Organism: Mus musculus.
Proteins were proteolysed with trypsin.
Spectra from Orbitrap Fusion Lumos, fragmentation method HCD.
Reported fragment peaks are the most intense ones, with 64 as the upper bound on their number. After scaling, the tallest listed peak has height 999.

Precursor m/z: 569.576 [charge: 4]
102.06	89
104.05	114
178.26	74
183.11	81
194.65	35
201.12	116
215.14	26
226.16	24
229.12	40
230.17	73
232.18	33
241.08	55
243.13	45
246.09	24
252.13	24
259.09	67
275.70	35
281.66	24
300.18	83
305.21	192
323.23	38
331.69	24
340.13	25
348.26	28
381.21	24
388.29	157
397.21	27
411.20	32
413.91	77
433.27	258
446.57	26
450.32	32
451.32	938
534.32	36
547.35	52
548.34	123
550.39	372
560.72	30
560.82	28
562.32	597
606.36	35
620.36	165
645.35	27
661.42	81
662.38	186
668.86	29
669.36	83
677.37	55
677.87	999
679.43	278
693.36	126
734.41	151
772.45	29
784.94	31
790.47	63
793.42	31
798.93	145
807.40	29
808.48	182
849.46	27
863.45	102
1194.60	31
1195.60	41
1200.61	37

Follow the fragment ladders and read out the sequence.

Neutral precursor mass: 2274.275 Da, from m/z 569.576 at charge 4+.

y series, C-terminal end first, starting from the mass of water plus a proton (19.018):
y1 451.32: +432.30 = K(+304.21)
y2 550.39: +99.07 = V
y3 679.43: +129.04 = E
y4 808.48: +129.05 = E
Beyond the last y ion, up to the whole peptide (MH+): 1466.80 = an open gap

The b series goes from the N-terminus, and its starting value is a proton (1.007):
b1 433.27: +432.26 = Q with the terminal +304.21
b2 562.32: +129.05 = E
b3 693.36: +131.04 = M
b4 807.40: +114.04 = N

b 807.40 plus y 808.48 differs from the neutral mass plus two protons by 660.41 = an open gap

What the steps support is [TMTpro]-QEMN[gap 660.41]EEVK[TMTpro]; they leave the rest open.

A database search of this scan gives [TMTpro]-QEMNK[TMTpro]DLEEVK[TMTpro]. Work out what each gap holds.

660.41: K[TMTpro]DL, 660.413 by calculation
The peptide's calculated mass is 2274.271 Da.

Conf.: 99%
Labelled peaks:
mz,ion
677.87,b6++
451.32,y1
562.32,b2
550.39,y2
679.43,y3
433.27,b1
305.21,cleaved tag
662.38,internal NK[TMTpro]D
808.48,y4
620.36,b5++
734.41,b7++
798.93,b8++
693.36,b3
548.34,internal K[TMTpro]D
201.12,internal DL-CO
104.05,immonium M
863.45,b9++
102.06,immonium E
669.36,b6-NH3++
661.42,y3-H2O
259.09,internal EE
790.47,y4-H2O
241.08,internal EE-H2O
547.35,internal NK[TMTpro]
243.13,internal LE
229.12,internal DL
534.32,a2
275.70,y2++
793.42,internal MNK[TMTpro]D
668.86,b6-H2O++
807.40,b4
215.14,internal LE-CO
246.09,internal MN
226.16,y1++